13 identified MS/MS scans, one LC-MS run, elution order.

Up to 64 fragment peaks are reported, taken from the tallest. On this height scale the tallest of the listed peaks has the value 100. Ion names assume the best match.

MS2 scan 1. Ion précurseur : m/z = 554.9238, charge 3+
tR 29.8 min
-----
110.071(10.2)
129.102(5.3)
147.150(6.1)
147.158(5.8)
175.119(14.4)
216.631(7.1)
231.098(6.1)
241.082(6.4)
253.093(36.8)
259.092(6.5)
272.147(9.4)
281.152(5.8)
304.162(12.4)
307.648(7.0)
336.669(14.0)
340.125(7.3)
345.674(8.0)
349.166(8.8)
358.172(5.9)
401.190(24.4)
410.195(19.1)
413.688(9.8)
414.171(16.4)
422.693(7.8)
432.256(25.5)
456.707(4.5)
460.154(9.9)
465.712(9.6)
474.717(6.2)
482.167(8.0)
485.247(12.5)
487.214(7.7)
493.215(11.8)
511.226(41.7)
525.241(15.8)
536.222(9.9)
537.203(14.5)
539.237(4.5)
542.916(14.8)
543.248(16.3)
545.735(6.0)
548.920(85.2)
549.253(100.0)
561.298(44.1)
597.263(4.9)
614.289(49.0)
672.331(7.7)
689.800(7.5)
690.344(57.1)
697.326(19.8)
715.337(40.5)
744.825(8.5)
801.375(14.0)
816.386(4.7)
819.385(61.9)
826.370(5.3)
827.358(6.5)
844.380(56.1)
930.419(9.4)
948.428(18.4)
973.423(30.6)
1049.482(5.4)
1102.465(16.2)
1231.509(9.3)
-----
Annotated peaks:
549.25,parent-NH3^3
548.92,parent-H2O^3
819.39,y6
690.34,y5
844.38,b7
614.29,b5
561.30,y4
715.34,b6
973.42,b8
432.26,y3
401.19,y6-H2O^2
697.33,b6-H2O
410.20,y6^2
948.43,y7
1102.47,b9
525.24,y8^2
175.12,y1
336.67,y5-H2O^2
801.38,y6-H2O
485.25,b4
304.16,y2
413.69,b7-H2O^2
465.71,y7-H2O^2
272.15,y4-H2O^2
930.42,y7-H2O
1231.51,b10
349.17,b6-H2O^2
744.83,b12^2
345.67,y5^2
422.69,b7^2
487.21,b8^2
672.33,y5-H2O
689.80,y11^2
216.63,y3^2
307.65,b5^2
259.09,internal-EE
827.36,b7-NH3
241.08,internal-EE-H2O
474.72,y7^2
231.10,internal-ET
358.17,b6^2
281.15,y4^2
1049.48,y8
826.37,b7-H2O
597.26,b5-NH3
816.39,a7
Possible sequences: {"QRAEETEEEEKER": 0.99}
PTMs: none
Mass error: +0.2 ppm
Taxon: Saccharomyces cerevisiae

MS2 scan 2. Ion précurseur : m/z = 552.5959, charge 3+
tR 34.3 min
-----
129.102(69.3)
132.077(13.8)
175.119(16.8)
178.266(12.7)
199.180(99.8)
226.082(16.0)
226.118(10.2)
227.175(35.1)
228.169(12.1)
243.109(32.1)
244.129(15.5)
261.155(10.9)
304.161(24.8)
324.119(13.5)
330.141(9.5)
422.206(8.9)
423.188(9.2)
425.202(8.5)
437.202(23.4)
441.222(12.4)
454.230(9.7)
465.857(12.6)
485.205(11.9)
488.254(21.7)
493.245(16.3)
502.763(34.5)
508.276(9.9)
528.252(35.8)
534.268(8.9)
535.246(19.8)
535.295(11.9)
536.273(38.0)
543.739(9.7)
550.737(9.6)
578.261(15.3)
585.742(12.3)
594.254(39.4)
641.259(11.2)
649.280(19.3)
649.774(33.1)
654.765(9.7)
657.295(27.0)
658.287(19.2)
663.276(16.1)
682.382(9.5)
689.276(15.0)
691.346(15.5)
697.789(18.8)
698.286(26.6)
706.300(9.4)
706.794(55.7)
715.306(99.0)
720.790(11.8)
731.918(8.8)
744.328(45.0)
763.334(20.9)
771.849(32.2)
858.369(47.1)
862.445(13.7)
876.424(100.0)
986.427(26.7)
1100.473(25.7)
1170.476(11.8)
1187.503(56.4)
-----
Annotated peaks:
199.18,a2
715.31,y12^2
1187.50,y10
706.79,y12-NH3^2
858.37,y7
744.33,y6
594.25,y10^2
528.25,y4
227.18,b2
649.77,y11-NH3^2
771.85,y13^2
243.11,internal-NQ
657.30,y5
986.43,y8
1100.47,y9
304.16,y2
763.33,y13-NH3^2
649.28,y11-H2O^2
658.29,y11^2
175.12,y1
441.22,y3
585.74,y10-NH3^2
485.21,y8-NH3^2
1170.48,y10-NH3
550.74,y9^2
330.14,internal-NQS
706.30,y12-H2O^2
Possible sequences: {"ILNQSNQNSESHER": 0.99}
PTMs: none
Mass error: -0.0 ppm
Taxon: Saccharomyces cerevisiae

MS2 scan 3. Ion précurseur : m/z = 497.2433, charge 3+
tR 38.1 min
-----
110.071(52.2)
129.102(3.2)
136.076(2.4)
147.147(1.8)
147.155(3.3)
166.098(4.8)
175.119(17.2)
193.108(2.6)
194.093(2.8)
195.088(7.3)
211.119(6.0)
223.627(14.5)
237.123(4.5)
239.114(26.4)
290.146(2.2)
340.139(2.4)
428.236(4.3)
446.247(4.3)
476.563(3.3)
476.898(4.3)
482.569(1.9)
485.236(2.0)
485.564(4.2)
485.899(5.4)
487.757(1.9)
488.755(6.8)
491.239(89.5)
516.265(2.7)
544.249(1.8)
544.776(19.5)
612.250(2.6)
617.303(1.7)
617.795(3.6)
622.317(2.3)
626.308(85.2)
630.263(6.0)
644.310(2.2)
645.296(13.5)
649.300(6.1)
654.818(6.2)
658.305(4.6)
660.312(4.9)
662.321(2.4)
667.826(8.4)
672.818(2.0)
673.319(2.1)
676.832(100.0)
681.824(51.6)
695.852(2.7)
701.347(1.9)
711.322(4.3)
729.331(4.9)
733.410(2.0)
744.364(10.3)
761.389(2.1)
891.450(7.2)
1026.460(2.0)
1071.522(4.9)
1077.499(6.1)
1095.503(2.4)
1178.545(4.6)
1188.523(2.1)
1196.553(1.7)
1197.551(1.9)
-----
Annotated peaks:
676.83,y12^2
491.24,parent-H2O^3
626.31,y11^2
110.07,Imm-H
239.11,b2
544.78,y10^2
175.12,y1
223.63,y3^2
645.30,y5-NH3
744.36,y6-NH3
667.83,y12-H2O^2
649.30,b12-H2O^2
630.26,b6
211.12,a2
1071.52,y10-NH3
729.33,b7
658.31,b12^2
428.24,y3-H2O
711.32,b7-H2O
446.25,y3
617.80,y11-NH3^2
516.27,y9^2
612.25,b6-H2O
136.08,Imm-Y
662.32,y5
644.31,y5-H2O
290.15,y2
761.39,y6
1026.46,b10-H2O
487.76,y8^2
544.25,y4-NH3
617.30,y11-H2O^2
Possible sequences: {"HTYGGNVVTDRDR": 0.99}
PTMs: none
Mass error: +0.7 ppm
Taxon: Saccharomyces cerevisiae

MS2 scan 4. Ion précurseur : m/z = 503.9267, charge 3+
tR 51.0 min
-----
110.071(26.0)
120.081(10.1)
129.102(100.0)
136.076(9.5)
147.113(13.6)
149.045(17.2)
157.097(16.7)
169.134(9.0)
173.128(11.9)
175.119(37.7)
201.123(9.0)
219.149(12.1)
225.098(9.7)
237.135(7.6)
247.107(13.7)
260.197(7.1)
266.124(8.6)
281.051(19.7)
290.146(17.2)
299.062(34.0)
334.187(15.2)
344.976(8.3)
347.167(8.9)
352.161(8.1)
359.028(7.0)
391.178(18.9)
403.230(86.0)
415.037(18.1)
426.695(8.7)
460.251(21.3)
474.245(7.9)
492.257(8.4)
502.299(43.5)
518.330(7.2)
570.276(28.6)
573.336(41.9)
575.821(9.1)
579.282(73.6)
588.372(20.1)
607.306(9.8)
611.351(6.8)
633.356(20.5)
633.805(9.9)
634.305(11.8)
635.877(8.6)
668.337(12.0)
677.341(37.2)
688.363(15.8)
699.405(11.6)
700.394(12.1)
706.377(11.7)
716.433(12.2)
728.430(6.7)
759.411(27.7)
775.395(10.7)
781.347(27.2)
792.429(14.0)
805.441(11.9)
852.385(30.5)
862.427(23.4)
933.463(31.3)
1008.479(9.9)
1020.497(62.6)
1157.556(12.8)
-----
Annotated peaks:
129.10,a2
403.23,y3
579.28,y11^2
1020.50,y10
502.30,y4
573.34,y5
175.12,y1
677.34,y13^2
933.46,y9
570.28,y11-H2O^2
110.07,Imm-H
862.43,y8
290.15,y2
157.10,b2
688.36,y6
334.19,internal-PVH
1157.56,y11
668.34,b14^2
775.40,y7
1008.48,b11
225.10,internal-HS
492.26,internal-PVHSA
237.14,internal-VH
Possible sequences: {"GVPVHSASSDAVIDR": 0.99}
PTMs: none
Mass error: -0.0 ppm
Taxon: Saccharomyces cerevisiae

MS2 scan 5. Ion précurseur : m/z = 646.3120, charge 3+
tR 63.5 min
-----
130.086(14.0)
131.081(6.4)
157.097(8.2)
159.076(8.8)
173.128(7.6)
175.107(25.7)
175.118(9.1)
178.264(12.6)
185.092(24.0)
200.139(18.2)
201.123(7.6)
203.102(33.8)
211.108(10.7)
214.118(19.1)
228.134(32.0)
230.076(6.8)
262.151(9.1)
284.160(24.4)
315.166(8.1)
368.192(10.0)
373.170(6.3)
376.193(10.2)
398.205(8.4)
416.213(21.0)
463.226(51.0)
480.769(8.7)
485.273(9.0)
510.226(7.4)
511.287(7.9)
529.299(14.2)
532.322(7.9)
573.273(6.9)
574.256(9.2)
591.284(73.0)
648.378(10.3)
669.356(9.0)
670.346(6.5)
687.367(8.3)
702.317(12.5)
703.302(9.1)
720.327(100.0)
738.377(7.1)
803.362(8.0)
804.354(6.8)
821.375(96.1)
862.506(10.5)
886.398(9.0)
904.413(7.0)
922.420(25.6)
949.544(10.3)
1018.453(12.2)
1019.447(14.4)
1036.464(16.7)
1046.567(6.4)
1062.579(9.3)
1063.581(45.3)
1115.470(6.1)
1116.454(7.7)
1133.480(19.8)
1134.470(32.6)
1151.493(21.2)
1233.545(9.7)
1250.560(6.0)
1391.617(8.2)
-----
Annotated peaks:
720.33,y6
821.38,y7
591.28,y5
463.23,y4
203.10,b2
1134.47,y10-NH3
228.13,internal-NI
175.11,a2
922.42,y8
284.16,b3-H2O
185.09,b2-H2O
1151.49,y10
416.21,b4
1133.48,y10-H2O
214.12,internal-VN
200.14,internal-NI-CO
1036.46,y9
1019.45,y9-NH3
529.30,b5
702.32,y6-H2O
1018.45,y9-H2O
376.19,y3
574.26,y5-NH3
262.15,y2
703.30,y6-NH3
175.12,y1
669.36,b7-H2O
159.08,internal-SA
398.21,b4-H2O
687.37,b7
315.17,internal-TVN
803.36,y7-H2O
511.29,b5-H2O
201.12,internal-TV
173.13,internal-TV-CO
510.23,y9-NH3^2
904.41,y8-H2O
573.27,y5-H2O
230.08,internal-DN
804.35,y7-NH3
670.35,b7-NH3
131.08,internal-SA-CO
373.17,internal-SAVD
1250.56,y11
Possible sequences: {"TTVNISAVDNTTEQSNSR": 0.99}
PTMs: none
Mass error: +0.4 ppm
Taxon: Saccharomyces cerevisiae

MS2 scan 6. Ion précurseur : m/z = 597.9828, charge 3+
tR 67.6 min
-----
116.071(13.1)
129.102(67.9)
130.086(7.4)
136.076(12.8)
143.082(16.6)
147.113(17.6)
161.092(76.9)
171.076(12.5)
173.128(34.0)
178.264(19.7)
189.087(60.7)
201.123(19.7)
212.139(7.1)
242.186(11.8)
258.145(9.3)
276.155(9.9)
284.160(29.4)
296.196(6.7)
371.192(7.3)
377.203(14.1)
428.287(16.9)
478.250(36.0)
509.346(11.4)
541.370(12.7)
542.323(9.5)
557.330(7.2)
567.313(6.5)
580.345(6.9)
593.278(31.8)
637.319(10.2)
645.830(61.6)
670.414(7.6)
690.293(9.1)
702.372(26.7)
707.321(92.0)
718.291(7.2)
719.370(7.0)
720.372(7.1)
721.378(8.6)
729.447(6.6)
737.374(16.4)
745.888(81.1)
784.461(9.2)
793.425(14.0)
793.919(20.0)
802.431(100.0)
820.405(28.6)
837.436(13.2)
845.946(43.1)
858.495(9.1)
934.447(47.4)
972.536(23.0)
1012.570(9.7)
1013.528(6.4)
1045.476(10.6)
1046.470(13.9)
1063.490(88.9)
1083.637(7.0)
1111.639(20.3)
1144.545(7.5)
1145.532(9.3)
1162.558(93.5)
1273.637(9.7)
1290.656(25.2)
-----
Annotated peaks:
802.43,y14^2
1162.56,y10
707.32,y6
1063.49,y9
745.89,y13^2
161.09,a2
129.10,y1-H2O
645.83,y11^2
189.09,b2
934.45,y8
845.95,y15^2
478.25,y4
173.13,internal-SL-CO
593.28,y5
284.16,b3-H2O
820.41,y7
702.37,y12^2
1290.66,y11
972.54,b9
793.92,y14-NH3^2
201.12,internal-SL
147.11,y1
428.29,internal-SIKV
737.37,y13-NH3^2
377.20,y3
793.43,y14-H2O^2
1046.47,y9-NH3
837.44,y15-NH3^2
171.08,b2-H2O
242.19,internal-IK
1045.48,y9-H2O
637.32,y11-NH3^2
276.16,y2
1273.64,y11-NH3
258.15,y2-H2O
1145.53,y10-NH3
690.29,y6-NH3
858.50,b8
1144.55,y10-H2O
130.09,y1-NH3
371.19,b4-H2O
729.45,b7
Possible sequences: {"TSLSIKVENLNDTTEK": 0.99}
PTMs: none
Mass error: +0.2 ppm
Taxon: Saccharomyces cerevisiae

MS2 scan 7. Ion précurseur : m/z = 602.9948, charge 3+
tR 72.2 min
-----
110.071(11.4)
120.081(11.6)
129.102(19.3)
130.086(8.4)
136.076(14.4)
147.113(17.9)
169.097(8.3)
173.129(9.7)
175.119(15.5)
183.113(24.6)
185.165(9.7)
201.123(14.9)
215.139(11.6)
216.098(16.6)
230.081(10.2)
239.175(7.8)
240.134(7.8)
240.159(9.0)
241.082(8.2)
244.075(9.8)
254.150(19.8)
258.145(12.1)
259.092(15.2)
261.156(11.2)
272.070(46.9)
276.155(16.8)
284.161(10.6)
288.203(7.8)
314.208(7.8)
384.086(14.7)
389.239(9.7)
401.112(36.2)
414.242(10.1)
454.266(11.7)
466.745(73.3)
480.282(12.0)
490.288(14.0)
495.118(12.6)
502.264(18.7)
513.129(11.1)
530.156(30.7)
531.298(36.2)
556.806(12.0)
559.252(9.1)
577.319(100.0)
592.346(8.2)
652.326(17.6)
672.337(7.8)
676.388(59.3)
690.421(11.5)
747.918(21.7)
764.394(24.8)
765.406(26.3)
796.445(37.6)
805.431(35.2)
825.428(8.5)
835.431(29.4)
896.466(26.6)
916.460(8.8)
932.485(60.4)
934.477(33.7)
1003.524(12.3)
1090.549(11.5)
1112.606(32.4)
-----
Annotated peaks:
796.45,y15^2
531.30,y15^3
1112.61,y10
765.41,y7
747.92,y14^2
652.33,y6
216.10,b2
175.12,y1
556.81,y10^2
110.07,Imm-H
Possible sequences: {"SQPPSVVPLHLTTSTSR": 0.90}
PTMs: none
Mass error: -0.5 ppm
Taxon: Saccharomyces cerevisiae

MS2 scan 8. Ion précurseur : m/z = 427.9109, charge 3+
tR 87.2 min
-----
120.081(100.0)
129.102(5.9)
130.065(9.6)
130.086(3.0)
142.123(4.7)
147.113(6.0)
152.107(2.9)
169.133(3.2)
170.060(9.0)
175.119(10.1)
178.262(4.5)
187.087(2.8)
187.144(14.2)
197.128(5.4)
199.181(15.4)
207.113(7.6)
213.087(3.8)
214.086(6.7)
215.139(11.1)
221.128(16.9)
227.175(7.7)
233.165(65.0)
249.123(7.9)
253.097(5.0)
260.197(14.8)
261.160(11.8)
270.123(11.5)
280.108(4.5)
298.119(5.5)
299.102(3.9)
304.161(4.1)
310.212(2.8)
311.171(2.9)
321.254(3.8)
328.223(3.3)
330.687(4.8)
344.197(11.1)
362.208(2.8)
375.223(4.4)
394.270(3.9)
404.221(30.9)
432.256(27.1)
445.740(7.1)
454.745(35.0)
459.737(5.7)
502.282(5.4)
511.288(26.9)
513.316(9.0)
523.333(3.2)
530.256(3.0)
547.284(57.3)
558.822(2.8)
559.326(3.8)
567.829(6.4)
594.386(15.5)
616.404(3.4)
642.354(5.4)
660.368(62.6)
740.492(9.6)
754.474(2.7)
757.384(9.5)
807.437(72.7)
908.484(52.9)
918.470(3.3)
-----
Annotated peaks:
120.08,Imm-F
807.44,y6
233.17,a2
660.37,y5
547.28,y4
908.48,y7
454.75,y7^2
404.22,y6^2
432.26,y3
511.29,y8^2
221.13,internal-TF-CO
199.18,internal-LL-CO
187.14,internal-LT-CO
261.16,b2
344.20,internal-LTF-H2O
215.14,internal-LT
175.12,y1
249.12,internal-TF
227.18,internal-LL
445.74,y7-H2O^2
567.83,y9^2
642.35,y5-H2O
502.28,y8-H2O^2
197.13,internal-LT-H2O
330.69,y5^2
304.16,y2
559.33,y9-H2O^2 M+1
328.22,internal-LLT
530.26,y4-NH3
310.21,internal-LLT-H2O
362.21,internal-LTF
558.82,y9-H2O^2
Possible sequences: {"FLLTFIDKER": 0.99}
PTMs: none
Mass error: -1.6 ppm
Taxon: Saccharomyces cerevisiae

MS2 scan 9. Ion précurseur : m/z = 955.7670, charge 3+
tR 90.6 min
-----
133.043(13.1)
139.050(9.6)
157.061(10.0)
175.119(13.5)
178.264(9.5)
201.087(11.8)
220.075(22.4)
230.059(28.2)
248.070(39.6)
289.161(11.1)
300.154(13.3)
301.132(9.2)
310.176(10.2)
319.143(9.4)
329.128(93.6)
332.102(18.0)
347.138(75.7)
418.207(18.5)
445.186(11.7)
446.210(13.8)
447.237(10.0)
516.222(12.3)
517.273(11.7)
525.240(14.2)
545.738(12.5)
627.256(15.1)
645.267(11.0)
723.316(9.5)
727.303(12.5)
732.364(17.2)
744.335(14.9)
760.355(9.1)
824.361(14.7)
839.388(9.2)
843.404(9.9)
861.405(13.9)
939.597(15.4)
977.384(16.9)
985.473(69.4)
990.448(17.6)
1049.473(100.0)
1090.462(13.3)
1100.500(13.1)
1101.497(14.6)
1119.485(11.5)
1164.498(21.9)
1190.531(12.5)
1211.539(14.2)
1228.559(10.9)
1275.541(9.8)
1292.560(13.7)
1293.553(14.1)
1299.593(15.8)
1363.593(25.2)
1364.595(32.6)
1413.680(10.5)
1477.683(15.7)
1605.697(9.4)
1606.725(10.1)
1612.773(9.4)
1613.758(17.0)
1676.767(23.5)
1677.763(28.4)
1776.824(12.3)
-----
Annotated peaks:
1049.47,y8
329.13,b3-H2O
347.14,b3
985.47,y8-CH4SO
248.07,b2
1364.60,y11 M+1
1677.76,y14 M+1
230.06,b2-H2O
1363.59,y11
1676.77,y14
220.08,a2
1164.50,y9
332.10,internal-C(cam)GN
977.38,b9
1299.59,y11-CH4SO
824.36,y6
1101.50,y19-H2O^2
525.24,y8^2
1293.55,y10 M+1
446.21,b4
1292.56,y10
1090.46,b10
300.15,internal-VEA
133.04,a1
1100.50,y9-CH4SO
201.09,internal-EA
445.19,internal-C(cam)GNI
1228.56,y10-CH4SO
310.18,y2
447.24,y3
1275.54,y10-NH3
723.32,y5
319.14,a3
301.13,internal-HY
Possible sequences: {"C(cam)SVVEAC(cam)GNIVAELAQDPQTM(ox)EHYK": 0.99}
PTMs: carbamidomethylation on C1, carbamidomethylation on C7 and oxidation on M21
Mass error: +0.4 ppm
Taxon: Saccharomyces cerevisiae

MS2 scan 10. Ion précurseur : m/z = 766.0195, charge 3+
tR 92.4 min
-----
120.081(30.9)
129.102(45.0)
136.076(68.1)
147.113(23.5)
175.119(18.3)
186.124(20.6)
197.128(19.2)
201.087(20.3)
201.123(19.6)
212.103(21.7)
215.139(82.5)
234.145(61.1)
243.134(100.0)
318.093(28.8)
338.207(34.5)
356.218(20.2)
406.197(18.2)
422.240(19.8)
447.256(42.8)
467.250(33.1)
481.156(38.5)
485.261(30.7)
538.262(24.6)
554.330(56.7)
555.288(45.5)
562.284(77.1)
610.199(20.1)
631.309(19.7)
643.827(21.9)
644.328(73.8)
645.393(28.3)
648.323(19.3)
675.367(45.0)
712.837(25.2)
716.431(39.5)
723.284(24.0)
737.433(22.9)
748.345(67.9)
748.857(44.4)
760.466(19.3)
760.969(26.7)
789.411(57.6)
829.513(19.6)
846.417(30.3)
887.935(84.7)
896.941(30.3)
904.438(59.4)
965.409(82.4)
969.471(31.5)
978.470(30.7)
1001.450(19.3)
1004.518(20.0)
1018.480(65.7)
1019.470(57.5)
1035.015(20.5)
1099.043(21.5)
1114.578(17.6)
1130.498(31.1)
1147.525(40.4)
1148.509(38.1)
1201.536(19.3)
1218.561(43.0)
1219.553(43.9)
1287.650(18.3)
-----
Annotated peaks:
243.13,b2
215.14,a2
965.41,b8
562.28,y5
136.08,Imm-Y
1018.48,y9
234.15,y2
904.44,y8
789.41,y7
129.10,y1-H2O
675.37,y6
1218.56,y11
447.26,y4
1147.53,y10
481.16,internal-YSDD
338.21,b3-H2O
467.25,b4-H2O
1130.50,y10-NH3
485.26,b4
318.09,internal-SDD
147.11,y1
201.09,internal-AE
356.22,b3
1001.45,y9-NH3
648.32,b5
1201.54,y11-NH3
406.20,internal-LEY
Possible sequences: {"ELLEYSDDIAENDNLDNVSK": 0.99}
PTMs: none
Mass error: -1.0 ppm
Taxon: Saccharomyces cerevisiae

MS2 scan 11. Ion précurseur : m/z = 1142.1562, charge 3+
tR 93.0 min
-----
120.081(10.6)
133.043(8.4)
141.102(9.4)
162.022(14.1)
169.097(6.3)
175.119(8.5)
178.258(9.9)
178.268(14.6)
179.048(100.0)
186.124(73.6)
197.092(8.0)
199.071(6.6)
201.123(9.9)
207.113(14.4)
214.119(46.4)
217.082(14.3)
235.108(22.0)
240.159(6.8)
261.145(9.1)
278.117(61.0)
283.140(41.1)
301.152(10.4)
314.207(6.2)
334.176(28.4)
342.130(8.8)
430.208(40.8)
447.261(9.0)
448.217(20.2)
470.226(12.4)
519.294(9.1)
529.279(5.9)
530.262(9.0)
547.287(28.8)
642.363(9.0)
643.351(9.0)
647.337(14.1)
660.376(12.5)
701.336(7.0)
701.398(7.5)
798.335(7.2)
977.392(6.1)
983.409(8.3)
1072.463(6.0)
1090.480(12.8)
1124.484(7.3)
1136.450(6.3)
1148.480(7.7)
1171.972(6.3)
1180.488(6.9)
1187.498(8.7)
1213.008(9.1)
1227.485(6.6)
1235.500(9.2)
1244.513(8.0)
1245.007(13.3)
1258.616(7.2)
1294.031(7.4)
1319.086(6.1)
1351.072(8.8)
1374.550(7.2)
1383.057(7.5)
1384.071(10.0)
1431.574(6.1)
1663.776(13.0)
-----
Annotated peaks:
179.05,y1
186.12,a2
278.12,y2
214.12,b2
283.14,b3-H2O
430.21,b4-H2O
547.29,b5
334.18,internal-VSF
235.11,internal-SF
448.22,b4
207.11,internal-SF-CO
217.08,internal-SE
660.38,b6
470.23,internal-PDEK
120.08,Imm-F
301.15,b3
1384.07,b25-NH3^2
201.12,internal-SI
519.29,a5
643.35,b6-NH3
447.26,internal-SFVL
642.36,b6-H2O
530.26,b5-NH3
342.13,internal-PDE
1187.50,y10
133.04,Imm-C(cam)
197.09,b2-NH3
1383.06,y24^2
1374.55,y24-NH3^2
199.07,internal-SE-H2O
1431.57,y12
529.28,b5-H2O
Possible sequences: {"NVSFVLPDEKSDAM(ox)SIDEEDKDSESFSEVC(cam)": 0.90}
PTMs: oxidation on M14 and carbamidomethylation on C30
Mass error: -0.8 ppm
Taxon: Saccharomyces cerevisiae

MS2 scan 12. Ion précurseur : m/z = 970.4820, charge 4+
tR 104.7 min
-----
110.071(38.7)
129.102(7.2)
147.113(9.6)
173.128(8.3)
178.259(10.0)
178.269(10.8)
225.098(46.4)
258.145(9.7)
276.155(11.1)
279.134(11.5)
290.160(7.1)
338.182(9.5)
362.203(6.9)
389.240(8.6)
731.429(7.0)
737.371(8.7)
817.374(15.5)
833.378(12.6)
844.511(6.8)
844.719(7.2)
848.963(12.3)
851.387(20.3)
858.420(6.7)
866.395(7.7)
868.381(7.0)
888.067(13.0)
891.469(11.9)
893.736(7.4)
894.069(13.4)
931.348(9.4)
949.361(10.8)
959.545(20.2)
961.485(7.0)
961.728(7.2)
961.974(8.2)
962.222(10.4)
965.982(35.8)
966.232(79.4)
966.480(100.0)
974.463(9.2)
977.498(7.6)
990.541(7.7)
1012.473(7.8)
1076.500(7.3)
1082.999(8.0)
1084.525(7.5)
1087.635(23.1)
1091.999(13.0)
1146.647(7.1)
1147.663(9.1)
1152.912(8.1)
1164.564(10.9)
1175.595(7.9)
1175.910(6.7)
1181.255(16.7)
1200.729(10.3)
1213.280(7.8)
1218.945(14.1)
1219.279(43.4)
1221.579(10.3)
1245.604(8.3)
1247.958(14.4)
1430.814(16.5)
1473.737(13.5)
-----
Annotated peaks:
966.48,parent-NH3^4 M+1
966.23,parent-NH3^4
225.10,b2
1219.28,y31^3 M+1
110.07,Imm-H
965.98,parent-H2O^4
1087.64,y9
959.55,y8
1181.26,y30^3
1430.81,y12
1247.96,y32^3
1218.95,y31^3
894.07,b23^3 M+1
1092.00,b19^2
848.96,y14^2
276.16,y2
1200.73,y10
258.15,y2-H2O
147.11,y1
338.18,b3
389.24,y3
1083.00,b19-H2O^2
1012.47,b26^3
893.74,b23^3
129.10,y1-H2O
731.43,y6
868.38,b8
844.51,y7
Possible sequences: {"HSISEAENMLEELRGQQTEHETEIKDLTQLLEK": 0.90}
PTMs: none
Mass error: -0.4 ppm
Taxon: Saccharomyces cerevisiae

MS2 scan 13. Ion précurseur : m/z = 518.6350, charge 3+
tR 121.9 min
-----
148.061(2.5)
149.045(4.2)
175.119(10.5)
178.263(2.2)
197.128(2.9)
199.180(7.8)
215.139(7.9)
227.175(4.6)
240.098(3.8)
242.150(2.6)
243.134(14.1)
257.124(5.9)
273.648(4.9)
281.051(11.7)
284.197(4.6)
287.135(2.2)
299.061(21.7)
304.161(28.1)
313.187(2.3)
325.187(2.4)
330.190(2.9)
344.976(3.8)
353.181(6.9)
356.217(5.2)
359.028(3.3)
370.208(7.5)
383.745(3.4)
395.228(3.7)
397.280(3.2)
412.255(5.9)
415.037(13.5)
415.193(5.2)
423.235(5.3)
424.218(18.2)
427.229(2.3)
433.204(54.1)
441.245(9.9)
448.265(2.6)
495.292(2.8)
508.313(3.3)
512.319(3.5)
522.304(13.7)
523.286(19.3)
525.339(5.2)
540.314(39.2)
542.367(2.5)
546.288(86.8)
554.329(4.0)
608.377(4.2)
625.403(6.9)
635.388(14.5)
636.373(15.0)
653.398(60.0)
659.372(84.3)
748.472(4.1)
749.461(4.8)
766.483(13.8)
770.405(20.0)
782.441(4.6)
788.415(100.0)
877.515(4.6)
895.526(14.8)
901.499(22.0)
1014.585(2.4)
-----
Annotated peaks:
788.42,y6
546.29,y4
659.37,y5
653.40,b6
433.20,y3
540.31,b5
304.16,y2
901.50,y7
770.41,y6-H2O
523.29,b5-NH3
424.22,b4-NH3
636.37,b6-NH3
895.53,b8
635.39,b6-H2O
243.13,internal-IE
766.48,b7
522.30,b5-H2O
175.12,y1
441.25,b4
215.14,internal-IE-CO
199.18,internal-LI-CO
370.21,b3
353.18,b3-NH3
625.40,a6
412.26,internal-QIAV
257.12,b2
423.24,b4-H2O
356.22,internal-LIE
415.19,y3-H2O
273.65,y4^2
749.46,b7-NH3
227.18,internal-LI
877.52,b8-H2O
284.20,internal-IAV
748.47,b7-H2O
240.10,b2-NH3
512.32,a5
397.28,internal-IAVL
330.19,y5^2
242.15,internal-QI
1014.59,y8
313.19,internal-QIA
287.14,y2-NH3
Possible sequences: {"QQIAVLIELLEER": 0.99}
PTMs: none
Mass error: +0.5 ppm
Taxon: Saccharomyces cerevisiae

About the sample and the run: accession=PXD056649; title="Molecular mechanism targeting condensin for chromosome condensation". The material is from Saccharomyces cerevisiae. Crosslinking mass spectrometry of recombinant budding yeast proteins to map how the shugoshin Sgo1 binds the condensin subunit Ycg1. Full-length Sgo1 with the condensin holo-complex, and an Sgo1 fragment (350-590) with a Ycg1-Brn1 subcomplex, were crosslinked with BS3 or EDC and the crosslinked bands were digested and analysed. Experimental condition: material: recombinant full-length Sgo1 with condensin holo-complex; treatment: BS3 crosslinking; extract: gel band, GluC then trypsin digest. Digestion was done with trypsin. Run on Orbitrap Fusion Lumos.